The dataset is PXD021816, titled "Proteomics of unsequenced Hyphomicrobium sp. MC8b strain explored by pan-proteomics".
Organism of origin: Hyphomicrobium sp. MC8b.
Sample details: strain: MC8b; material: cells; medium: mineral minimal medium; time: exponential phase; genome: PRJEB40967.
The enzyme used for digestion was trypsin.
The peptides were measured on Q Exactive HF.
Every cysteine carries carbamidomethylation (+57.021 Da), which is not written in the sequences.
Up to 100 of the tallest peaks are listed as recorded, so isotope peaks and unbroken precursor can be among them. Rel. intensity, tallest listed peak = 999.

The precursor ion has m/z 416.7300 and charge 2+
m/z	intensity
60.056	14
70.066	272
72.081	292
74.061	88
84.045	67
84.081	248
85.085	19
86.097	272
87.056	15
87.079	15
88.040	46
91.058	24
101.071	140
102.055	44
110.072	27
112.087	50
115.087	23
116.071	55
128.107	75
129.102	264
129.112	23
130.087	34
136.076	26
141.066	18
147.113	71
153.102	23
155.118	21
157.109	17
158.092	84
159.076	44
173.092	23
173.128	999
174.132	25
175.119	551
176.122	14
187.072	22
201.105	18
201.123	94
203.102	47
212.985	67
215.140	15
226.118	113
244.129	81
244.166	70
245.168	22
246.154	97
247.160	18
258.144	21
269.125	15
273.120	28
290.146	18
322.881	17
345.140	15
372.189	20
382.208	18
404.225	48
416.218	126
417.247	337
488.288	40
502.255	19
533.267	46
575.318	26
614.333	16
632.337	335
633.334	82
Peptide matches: {"TVGSVVDR": 0.95}
Mods: none | Precursor mass error: +0.5 ppm | Explained intensity: 50% | Backbone bonds with an ion: 5 of 7 | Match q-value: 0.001 | Precursor neutral mass: 831.445 Da | Stretches of unproven order: T1-V2
Peak labels:
imm V 72.081
a1 74.061
imm D 88.040
imm R-NH3 112.087
imm R 129.112
y1-H2O 157.109
y1-NH3 158.092
a2 173.128
a2 isotope 174.132
y1 175.119
y1 isotope 176.122
b2 201.123
int(VGS-H2O) 226.118
int(VGS) 244.129
b3 258.144
y2-NH3 273.120
y2 290.146
y3-NH3 372.189
y4 488.288
y5 575.318
y6-H2O 614.333
y6 632.337